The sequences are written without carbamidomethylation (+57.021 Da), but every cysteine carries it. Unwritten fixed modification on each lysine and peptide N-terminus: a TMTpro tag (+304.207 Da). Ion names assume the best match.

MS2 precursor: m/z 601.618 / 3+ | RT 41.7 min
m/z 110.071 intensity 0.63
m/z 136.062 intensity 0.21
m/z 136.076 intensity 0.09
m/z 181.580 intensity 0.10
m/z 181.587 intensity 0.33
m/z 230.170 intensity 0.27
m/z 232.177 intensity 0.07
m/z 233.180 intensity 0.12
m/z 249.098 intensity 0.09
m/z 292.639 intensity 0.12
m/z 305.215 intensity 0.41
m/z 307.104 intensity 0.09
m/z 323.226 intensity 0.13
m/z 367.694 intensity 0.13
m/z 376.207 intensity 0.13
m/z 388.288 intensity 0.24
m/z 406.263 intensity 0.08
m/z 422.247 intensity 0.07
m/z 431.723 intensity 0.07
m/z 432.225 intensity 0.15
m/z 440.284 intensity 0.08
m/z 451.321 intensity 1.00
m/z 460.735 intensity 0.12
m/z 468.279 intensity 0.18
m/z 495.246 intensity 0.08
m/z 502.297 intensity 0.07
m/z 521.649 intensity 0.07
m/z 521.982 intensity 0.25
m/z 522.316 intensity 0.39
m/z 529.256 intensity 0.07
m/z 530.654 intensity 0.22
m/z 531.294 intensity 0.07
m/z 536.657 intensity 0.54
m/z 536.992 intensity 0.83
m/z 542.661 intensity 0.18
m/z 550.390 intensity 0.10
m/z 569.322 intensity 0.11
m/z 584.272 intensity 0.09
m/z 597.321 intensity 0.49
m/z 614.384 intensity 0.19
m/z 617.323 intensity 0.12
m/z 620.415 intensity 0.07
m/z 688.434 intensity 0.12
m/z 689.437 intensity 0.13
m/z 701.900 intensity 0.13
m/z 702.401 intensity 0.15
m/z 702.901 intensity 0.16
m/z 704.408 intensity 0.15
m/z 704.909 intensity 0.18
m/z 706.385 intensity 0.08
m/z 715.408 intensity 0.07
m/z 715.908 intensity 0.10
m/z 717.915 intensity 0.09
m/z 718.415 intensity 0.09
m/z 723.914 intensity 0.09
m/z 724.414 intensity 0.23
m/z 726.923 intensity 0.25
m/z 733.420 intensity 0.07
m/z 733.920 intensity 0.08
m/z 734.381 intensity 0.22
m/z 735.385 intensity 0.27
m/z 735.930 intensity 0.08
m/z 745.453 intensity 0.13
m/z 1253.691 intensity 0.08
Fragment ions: 451.32 is y1 +K, 550.39 is y2 +V, 468.28 is b1 +Y, 597.32 is b2 +E, 734.38 is b3 +H, 367.69 is b3++, 431.72 is b4++ +Q, 440.28 is a1, 569.32 is a2, 706.39 is a3, 110.07 is immonium H, 136.08 is immonium Y, 305.22 is tag ion
Putative peptide: YEHQGS[Phospho]S[Phospho]VK (prob. 0.99)
Modified residues: phosphorylation on S6 and phosphorylation on S7
Chemical formula: C60[13C]14H119N15[15N]4O28P2
Share of listed intensity explained: 31%
Bonds covered: 6 of 8
Protein: Ubiquitin carboxyl-terminal hydrolase 1, putative (PF3D7_0104300, Q8I296)
Position in protein: 2826-2834
Precursor neutral mass: 1801.832 Da
Residues the ladder does not order: G5-S7

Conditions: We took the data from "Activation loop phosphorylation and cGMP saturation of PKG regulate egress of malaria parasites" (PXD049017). Derived from Plasmodium falciparum 3D7. Sample details: strain: 3D7; material: schizonts; treatment: compound 2 for 2 h then washout for 15 min; extract: phosphopeptides (SMOAC TiO2 and Fe-NTA), high pH reversed-phase fraction; tmt mix: PKG-GFP control, pkg T695A and pkg T695E lines (rapamycin treated), 3 biological x 2 technical replicates; fraction: 4. Proteolysis was carried out with trypsin. Instrument: Orbitrap Eclipse (fragmentation by HCD).